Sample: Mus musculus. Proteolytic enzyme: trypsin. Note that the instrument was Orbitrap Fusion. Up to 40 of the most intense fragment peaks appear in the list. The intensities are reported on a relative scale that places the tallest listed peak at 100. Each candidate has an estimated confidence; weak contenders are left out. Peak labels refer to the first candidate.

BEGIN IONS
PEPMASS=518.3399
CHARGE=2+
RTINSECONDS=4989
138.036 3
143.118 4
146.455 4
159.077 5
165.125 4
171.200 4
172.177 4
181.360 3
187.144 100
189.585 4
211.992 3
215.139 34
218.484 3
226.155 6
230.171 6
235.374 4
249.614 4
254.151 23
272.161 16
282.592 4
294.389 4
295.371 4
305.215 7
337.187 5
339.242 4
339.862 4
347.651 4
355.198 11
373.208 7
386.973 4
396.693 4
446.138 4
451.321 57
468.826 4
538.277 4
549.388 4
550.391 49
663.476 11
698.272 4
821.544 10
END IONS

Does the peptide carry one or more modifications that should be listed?
Yes, namely a TMTpro tag on K7.

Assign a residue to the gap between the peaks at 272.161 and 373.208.
Subtraction gives 101.047, which matches the residue mass of threonine (T) (101.048).

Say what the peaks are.
ion	m/z
y1	451.321
y2	550.391
y3	663.476
y5	821.544
b2	215.139
b3	272.161
b4	373.208
b3-H2O	254.151
b4-H2O	355.198
a2	187.144
internal GT	159.077
whole tag	305.215

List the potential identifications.
TLGTIVK[TMTpro] [highly likely]

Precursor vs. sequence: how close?
Theoretical m/z = 518.3403, thus error = -0.8 ppm.

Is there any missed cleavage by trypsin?
No missed sites.